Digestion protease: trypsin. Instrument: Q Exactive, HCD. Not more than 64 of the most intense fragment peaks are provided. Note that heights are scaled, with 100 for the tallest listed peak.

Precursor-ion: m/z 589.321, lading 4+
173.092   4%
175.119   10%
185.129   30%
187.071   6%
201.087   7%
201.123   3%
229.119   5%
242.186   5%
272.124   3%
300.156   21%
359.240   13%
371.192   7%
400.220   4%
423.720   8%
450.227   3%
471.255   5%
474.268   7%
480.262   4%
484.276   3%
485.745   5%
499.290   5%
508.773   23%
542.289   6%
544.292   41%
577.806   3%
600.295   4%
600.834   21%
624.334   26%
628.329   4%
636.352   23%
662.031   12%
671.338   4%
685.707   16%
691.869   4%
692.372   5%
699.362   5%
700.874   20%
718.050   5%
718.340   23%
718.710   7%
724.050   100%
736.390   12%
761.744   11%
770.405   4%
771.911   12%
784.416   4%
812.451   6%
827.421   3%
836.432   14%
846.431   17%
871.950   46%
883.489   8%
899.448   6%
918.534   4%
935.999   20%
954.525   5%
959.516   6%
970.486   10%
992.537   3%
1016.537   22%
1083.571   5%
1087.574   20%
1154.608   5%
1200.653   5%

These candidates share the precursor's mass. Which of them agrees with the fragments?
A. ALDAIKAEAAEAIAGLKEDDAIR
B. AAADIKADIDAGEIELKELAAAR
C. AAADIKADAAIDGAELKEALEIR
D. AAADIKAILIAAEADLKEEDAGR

The answer is ALDAIKAEAAEAIAGLKEDDAIR, option A. Ion matches (b and y): 38 for A, 2 for B, 4 for C and 2 for D.

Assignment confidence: confident, 99%
Assignments:
* 175.119 = y1
* 359.240 = y3
* 474.268 = y4
* 718.340 = y6
* 846.431 = y7
* 423.720 = y7++
* 959.516 = y8
* 480.262 = y8++
* 1016.537 = y9
* 508.773 = y9++
* 1087.574 = y10
* 544.292 = y10++
* 1200.653 = y11
* 600.834 = y11++
* 636.352 = y12++
* 700.874 = y13++
* 736.390 = y14++
* 771.911 = y15++
* 836.432 = y16++
* 871.950 = y17++
* 935.999 = y18++
* 624.334 = y18+++
* 992.537 = y19++
* 662.031 = y19+++
* 685.707 = y20+++
* 724.050 = y21+++
* 761.744 = y22+++
* 185.129 = b2
* 300.156 = b3
* 371.192 = b4
* 484.276 = b5
* 812.451 = b8
* 883.489 = b9
* 954.525 = b10
* 1083.571 = b11
* 542.289 = b11++
* 1154.608 = b12
* 577.806 = b12++
* 471.255 = y8-H2O++
* 691.869 = y13-H2O++
* 827.421 = y16-H2O++
* 173.092 = int. AE-CO
* 187.071 = int. DA
* 201.087 = int. AE
* 201.123 = int. LD-CO
* 229.119 = int. LD
* 242.186 = int. IK
* 272.124 = int. AEA
* 400.220 = int. KAEA
* 692.372 = y13-H2O++ 13C